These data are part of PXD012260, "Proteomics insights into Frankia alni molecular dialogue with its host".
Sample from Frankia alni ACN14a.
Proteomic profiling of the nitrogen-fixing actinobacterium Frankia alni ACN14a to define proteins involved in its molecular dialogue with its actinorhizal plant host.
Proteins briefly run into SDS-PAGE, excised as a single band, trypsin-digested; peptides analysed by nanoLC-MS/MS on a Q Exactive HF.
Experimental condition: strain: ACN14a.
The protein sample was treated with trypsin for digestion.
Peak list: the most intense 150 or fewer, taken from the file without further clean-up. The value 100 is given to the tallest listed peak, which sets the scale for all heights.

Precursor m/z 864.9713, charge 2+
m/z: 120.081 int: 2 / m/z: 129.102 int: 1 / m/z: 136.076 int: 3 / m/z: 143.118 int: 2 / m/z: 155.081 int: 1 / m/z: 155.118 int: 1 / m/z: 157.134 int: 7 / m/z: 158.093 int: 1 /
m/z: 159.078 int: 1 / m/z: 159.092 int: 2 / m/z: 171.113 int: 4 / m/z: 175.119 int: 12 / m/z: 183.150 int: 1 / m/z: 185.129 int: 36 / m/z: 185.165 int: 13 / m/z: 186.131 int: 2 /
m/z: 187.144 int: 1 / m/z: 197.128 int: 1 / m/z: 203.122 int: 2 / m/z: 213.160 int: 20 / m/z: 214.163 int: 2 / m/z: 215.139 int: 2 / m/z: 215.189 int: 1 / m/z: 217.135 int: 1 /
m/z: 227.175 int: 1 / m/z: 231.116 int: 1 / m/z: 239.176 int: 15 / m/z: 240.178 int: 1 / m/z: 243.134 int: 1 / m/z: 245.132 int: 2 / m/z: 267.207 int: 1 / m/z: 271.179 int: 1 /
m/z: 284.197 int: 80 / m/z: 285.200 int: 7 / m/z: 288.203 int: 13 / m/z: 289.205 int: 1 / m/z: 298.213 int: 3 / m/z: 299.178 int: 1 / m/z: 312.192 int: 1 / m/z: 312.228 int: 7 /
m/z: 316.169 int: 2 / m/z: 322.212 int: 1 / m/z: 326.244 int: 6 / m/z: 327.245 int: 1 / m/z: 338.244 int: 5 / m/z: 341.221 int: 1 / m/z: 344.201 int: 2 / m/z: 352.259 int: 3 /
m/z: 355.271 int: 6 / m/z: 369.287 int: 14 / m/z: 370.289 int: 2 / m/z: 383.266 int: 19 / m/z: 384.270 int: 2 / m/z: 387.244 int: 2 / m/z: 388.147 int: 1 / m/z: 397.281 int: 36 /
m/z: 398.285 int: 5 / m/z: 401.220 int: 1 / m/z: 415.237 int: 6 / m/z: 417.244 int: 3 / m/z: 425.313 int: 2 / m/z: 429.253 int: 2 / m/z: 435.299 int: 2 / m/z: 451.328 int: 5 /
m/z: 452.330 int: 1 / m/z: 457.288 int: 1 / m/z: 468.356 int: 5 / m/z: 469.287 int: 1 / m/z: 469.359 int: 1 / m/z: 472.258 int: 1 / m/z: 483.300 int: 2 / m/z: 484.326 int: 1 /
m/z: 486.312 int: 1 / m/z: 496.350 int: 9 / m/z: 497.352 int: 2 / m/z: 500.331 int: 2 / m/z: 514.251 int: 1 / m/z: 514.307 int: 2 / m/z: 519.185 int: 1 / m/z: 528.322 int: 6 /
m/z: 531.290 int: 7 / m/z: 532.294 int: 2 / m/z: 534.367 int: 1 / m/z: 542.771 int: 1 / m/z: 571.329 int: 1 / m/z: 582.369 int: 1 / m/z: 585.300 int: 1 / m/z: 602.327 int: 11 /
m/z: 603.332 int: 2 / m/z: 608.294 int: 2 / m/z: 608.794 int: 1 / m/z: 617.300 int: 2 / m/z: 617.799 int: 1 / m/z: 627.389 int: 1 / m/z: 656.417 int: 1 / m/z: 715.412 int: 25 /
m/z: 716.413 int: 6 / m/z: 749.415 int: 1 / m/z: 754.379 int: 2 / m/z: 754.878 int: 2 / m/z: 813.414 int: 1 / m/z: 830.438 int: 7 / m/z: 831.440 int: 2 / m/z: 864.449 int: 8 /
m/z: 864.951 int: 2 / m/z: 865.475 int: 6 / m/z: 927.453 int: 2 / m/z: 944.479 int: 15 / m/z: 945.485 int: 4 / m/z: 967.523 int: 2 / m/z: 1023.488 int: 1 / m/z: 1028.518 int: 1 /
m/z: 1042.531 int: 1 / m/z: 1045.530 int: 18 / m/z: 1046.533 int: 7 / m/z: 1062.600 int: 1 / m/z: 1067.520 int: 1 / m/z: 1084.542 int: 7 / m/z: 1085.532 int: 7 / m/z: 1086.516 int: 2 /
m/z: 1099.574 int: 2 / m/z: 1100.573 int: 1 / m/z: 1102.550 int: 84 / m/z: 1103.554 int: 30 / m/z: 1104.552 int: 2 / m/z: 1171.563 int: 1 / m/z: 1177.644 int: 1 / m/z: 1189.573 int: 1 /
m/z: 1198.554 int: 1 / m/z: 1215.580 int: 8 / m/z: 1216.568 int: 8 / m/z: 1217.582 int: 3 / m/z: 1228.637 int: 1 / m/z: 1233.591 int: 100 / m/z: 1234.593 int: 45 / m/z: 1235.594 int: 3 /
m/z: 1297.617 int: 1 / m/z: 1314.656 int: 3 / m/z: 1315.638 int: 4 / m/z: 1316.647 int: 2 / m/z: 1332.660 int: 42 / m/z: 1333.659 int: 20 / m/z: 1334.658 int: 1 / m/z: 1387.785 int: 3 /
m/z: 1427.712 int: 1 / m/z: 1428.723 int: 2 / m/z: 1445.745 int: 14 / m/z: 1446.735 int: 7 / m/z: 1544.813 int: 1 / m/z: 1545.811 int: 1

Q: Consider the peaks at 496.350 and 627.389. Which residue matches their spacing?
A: Delta = 131.039; match: methionine (M) (residue mass 131.040).

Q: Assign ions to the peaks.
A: 175.119 [y1 +R]; 288.203 [y2 +L]; 417.244 [y3 +E]; 531.290 [y4 +N]; 602.327 [y5 +A]; 715.412 [y6 +L]; 830.438 [y7 +D]; 944.479 [y8 +N]; 1045.530 [y9 +T]; 1102.550 [y10 +G]; 1233.591 [y11 +M]; 617.300 [y11 2+]; 1332.660 [y12 +V]; 1445.745 [y13 +L]; 1544.813 [y14 +V]; 185.129 [b2 +LA]; 284.197 [b3 +V]; 397.281 [b4 +L]; 496.350 [b5 +V]; 627.389 [b6 +M]; 158.093 [y1-NH3]; 271.179 [y2-NH3]; 585.300 [y5-NH3]; 813.414 [y7-NH3]; 927.453 [y8-NH3]; 1084.542 [y10-H2O]; 542.771 [y10-H2O 2+]; 1215.580 [y11-H2O]; 1216.568 [y11-NH3]; 608.294 [y11-H2O 2+]; 1314.656 [y12-H2O]; 1315.638 [y12-NH3]; 1428.723 [y13-NH3]; 157.134 [a2]; 369.287 [a4]; 468.356 [a5]; 143.118 [internal-AV-CO]; 159.078 [internal-GT]; 171.113 [internal-AV]; 185.165 [internal-VL-CO]; 203.122 [internal-VM-CO]; 213.160 [internal-VL]; 215.139 [internal-EL-CO]; 231.116 [internal-VM]; 243.134 [internal-EL]; 312.228 [internal-VLV]; 344.201 [internal-LVM]; 383.266 [internal-AVLV]; 388.147 [internal-GTND]; 401.220 [internal-LVMG]; 186.131 [b2 M+1]; 214.163 [internal-VL M+1]; 285.200 [b3 M+1]; 289.205 [y2 M+1]; 370.289 [a4 M+1]; 384.270 [internal-AVLV M+1]; 398.285 [b4 M+1]; 469.359 [a5 M+1]; 497.352 [b5 M+1]; 532.294 [y4 M+1]; 603.332 [y5 M+1]; 608.794 [y11-H2O 2+ M+1]; 617.799 [y11 2+ M+1]; 716.413 [y6 M+1]; 831.440 [y7 M+1]; 945.485 [y8 M+1]; 1046.533 [y9 M+1]; 1103.554 [y10 M+1]; 1104.552 [y10 M+2]; 1234.593 [y11 M+1]; 1235.594 [y11 M+2]; 1316.647 [y12-NH3 M+1]; 1333.659 [y12 M+1]; 1334.658 [y12 M+2]; 1545.811 [y14 M+1]

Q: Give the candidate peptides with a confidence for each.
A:
#1 LAVLVMGTNDLANELR (firm, 99%)

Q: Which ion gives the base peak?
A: Assignment for m/z 1233.591: y11, i.e. the last 11 residues (MGTNDLANELR), charge 1+.

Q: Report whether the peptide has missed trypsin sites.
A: There are none.